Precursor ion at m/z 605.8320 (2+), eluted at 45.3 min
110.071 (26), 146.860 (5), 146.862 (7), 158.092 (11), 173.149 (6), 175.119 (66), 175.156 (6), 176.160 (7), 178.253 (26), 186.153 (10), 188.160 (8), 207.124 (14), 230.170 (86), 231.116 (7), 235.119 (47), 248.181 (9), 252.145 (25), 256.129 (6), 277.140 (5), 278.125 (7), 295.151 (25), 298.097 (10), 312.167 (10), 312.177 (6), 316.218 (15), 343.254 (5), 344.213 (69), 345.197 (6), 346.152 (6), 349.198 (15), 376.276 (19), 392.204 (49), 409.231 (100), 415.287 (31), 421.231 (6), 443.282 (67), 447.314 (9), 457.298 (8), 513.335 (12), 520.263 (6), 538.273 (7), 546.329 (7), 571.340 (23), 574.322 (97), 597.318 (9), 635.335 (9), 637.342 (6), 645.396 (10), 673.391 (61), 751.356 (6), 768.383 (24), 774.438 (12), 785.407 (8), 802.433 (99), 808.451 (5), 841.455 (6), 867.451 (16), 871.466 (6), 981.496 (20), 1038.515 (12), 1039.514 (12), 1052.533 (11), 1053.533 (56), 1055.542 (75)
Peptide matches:
  (+229.16)-NVMVEPHR, 0.99
Modifications: a TMT 6/10/11-plex tag on the N-terminus; Error: +0.3 ppm; Matched intensity: 68%; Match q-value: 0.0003; Observed mass: 1209.649 Da; Order taken from the database: none
Explained peaks:
110.071 26 imm H
146.860 5 ?
146.862 7 ?
158.092 11 y1-NH3
173.149 6 ?
175.119 66 y1
175.156 6 ?
176.160 7 ?
178.253 26 ?
186.153 10 ?
188.160 8 ?
207.124 14 internal PH-CO
230.170 86 intact tag
231.116 7 internal VM
235.119 47 internal PH
248.181 9 ?
252.145 25 ?
256.129 6 ?
277.140 5 ?
278.125 7 ?
295.151 25 y2-NH3
298.097 10 ?
312.167 10 ?
312.177 6 y2
316.218 15 a1
343.254 5 ?
344.213 69 b1
345.197 6 ?
346.152 6 ?
349.198 15 ?
376.276 19 ?
392.204 49 y3-NH3
409.231 100 y3
415.287 31 a2
421.231 6 ?
443.282 67 b2
447.314 9 ?
457.298 8 ?
513.335 12 ?
520.263 6 y4-H2O
538.273 7 y4
546.329 7 a3
571.340 23 ?
574.322 97 b3
597.318 9 p-NH3²⁺
635.335 9 ?
637.342 6 y5
645.396 10 a4
673.391 61 b4
751.356 6 y6-NH3
768.383 24 y6
774.438 12 a5
785.407 8 b5-NH3
802.433 99 b5
808.451 5 ?
841.455 6 ?
867.451 16 y7
871.466 6 ?
981.496 20 ?
1038.515 12 ?
1039.514 12 ?
1052.533 11 ?
1053.533 56 ?
1055.542 75 ?

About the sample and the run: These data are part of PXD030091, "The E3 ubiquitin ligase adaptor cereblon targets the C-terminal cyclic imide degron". Species listed for the study: Homo sapiens and Bos taurus. Conditions of this sample: strain: HEK293T; material: cultured cells; extract: tryptic peptides, high-pH reversed-phase fraction; fraction: 8. The digestion used trypsin. MS instrument: Orbitrap Fusion Lumos | fragmentation: HCD.